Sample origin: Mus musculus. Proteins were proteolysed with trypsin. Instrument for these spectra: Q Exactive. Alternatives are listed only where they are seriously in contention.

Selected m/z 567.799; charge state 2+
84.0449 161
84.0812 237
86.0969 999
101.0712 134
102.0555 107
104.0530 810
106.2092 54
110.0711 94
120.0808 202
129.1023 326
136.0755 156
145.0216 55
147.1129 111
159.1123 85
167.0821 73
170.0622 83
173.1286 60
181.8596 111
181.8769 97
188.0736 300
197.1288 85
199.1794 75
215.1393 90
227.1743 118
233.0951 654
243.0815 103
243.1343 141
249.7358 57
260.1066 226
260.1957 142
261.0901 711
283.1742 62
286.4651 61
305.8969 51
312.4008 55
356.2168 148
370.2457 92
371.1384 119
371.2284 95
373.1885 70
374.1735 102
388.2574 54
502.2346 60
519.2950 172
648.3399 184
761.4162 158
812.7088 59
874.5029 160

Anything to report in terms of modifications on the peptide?
Negative.

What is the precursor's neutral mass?
M = (m/z − 1.00728) × 2 = 1133.583 Da.

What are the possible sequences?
{"MEILEMQLK": "near certain, 99%"}

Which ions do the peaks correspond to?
{"84.0449": "E-H2O immonium", "84.0812": "K-NH3 immonium", "86.0969": "L/I immonium", "101.0712": "Q immonium", "102.0555": "E immonium", "104.0530": "M immonium", "129.1023": "y1-H2O", "147.1129": "y1", "199.1794": "IL-CO internal", "215.1393": "EI-CO internal", "227.1743": "IL internal", "233.0951": "a2", "243.0815": "b2-H2O", "243.1343": "EI internal", "260.1066": "MQ internal", "260.1957": "y2", "261.0901": "b2", "356.2168": "EIL internal", "370.2457": "y3-H2O", "371.2284": "y3-NH3", "373.1885": "MQL internal", "374.1735": "b3", "388.2574": "y3", "502.2346": "LEMQ internal", "519.2950": "y4", "648.3399": "y5", "761.4162": "y6", "874.5029": "y7"}

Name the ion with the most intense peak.
The peak at m/z 86.0969 is the ion L/I immonium, which here means the immonium ion of leucine or isoleucine.

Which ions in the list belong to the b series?
b2 and b3.

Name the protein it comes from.
Tropomyosin alpha-4 chain (Tpm4, Q6IRU2), residues 105 to 113.

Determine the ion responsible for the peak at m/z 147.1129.
At m/z 147.1129 the ion is y1, which denotes the last residue (K), charge 1+.